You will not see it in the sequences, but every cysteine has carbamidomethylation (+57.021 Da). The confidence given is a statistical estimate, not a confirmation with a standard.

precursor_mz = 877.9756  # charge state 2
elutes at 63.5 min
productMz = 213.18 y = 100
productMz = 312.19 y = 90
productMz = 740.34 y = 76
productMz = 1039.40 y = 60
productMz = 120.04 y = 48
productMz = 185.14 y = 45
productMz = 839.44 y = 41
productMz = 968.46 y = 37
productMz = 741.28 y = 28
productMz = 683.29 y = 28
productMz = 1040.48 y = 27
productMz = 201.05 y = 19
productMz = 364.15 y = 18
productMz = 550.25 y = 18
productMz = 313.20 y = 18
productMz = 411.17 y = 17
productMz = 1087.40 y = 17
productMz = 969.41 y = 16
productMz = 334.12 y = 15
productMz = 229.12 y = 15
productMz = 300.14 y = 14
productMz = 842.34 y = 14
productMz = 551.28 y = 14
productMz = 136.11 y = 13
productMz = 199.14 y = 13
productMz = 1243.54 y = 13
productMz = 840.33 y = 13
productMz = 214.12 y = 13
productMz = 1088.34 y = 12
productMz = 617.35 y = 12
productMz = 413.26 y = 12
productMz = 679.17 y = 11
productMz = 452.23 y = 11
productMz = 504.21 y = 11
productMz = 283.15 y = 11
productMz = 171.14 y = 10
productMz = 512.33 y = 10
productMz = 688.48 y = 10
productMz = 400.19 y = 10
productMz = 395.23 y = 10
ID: VIVVTGFAEVGPWGSAR[Label:13C(6)15N(4)]
Probability correct: 99%
Modified residues: a heavy SILAC label on R17; Error: -1.4 ppm; Intensity explained: 69%; Cleavages seen: 10 of 16; Protein: Fatty acid synthase subunit alpha (FAS2, P19097); Residues: 1018-1034; Protein's organism: Saccharomyces cerevisiae; Precursor neutral mass: 1753.937 Da; Residues whose order the peaks leave open: V1-I2, G6-F7, P12-W13, G14-R17
Assignments: imm(F) (120.04), y1 or a2 (185.14), b2 (213.18), b3 (312.19), y4 (400.19), b4 (411.17), b5 (512.33), y6 (683.29), a7 (688.48), y7 (740.34), y7 M+1 (741.28), y8 (839.44), y8 M+1 (840.33), y9 (968.46), y9 M+1 (969.41), y10 (1039.40), y10 M+1 (1040.48), y12 (1243.54)

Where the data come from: The sample comes from Saccharomyces cerevisiae. Proteins were cut into peptides with trypsin. Peptides were fragmented with HCD and the spectra were recorded on Orbitrap Fusion. Fragment m/z values are accurate only to about 0.5.